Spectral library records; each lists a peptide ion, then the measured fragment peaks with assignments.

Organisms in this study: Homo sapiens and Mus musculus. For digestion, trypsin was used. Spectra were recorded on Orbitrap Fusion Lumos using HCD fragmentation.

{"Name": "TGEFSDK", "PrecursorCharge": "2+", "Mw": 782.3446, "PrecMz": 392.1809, "peak_mz": [141.065, 144.048, 147.044, 147.107, 147.113, 149.023, 156.076, 159.076, 175.086, 178.053, 178.278, 181.062, 186.608, 187.071, 190.053, 199.181, 216.732, 221.091, 224.103, 226.118, 227.067, 229.429, 231.112, 244.129, 244.165, 246.087, 246.181, 249.124, 262.140, 265.118, 270.107, 277.213, 288.119, 293.112, 303.192, 313.166, 322.795, 331.176, 332.125, 334.139, 349.171, 349.189, 350.135, 356.110, 357.155, 374.237, 375.167, 425.605, 469.198, 472.235, 478.230, 490.251, 496.240, 536.201, 572.271, 580.787, 601.277, 607.272, 607.337, 608.265, 619.292, 625.281, 664.293, 682.303], "rel_int": [4, 3, 7, 4, 46, 15, 9, 42, 11, 2, 30, 3, 3, 10, 4, 3, 3, 4, 3, 5, 3, 3, 7, 5, 7, 6, 19, 6, 28, 14, 5, 5, 9, 6, 9, 7, 3, 14, 3, 4, 34, 16, 5, 4, 5, 3, 13, 4, 22, 3, 9, 6, 60, 4, 4, 6, 4, 13, 5, 4, 10, 32, 9, 100], "assignment": ["b2-H2O", "", "", "", "y1", "", "", "b2", "", "", "", "", "", "int GE", "", "", "", "", "", "", "", "", "", "y2-H2O", "", "", "", "", "y2", "", "b3-H2O", "", "b3", "", "", "", "", "", "int FSD-H2O", "int GEF", "y3", "", "int FSD", "", "", "", "", "", "", "", "y4-H2O", "", "y4", "", "", "", "", "y5-H2O", "", "", "", "y5", "y6-H2O", "y6"]}
Est. probability: 0.99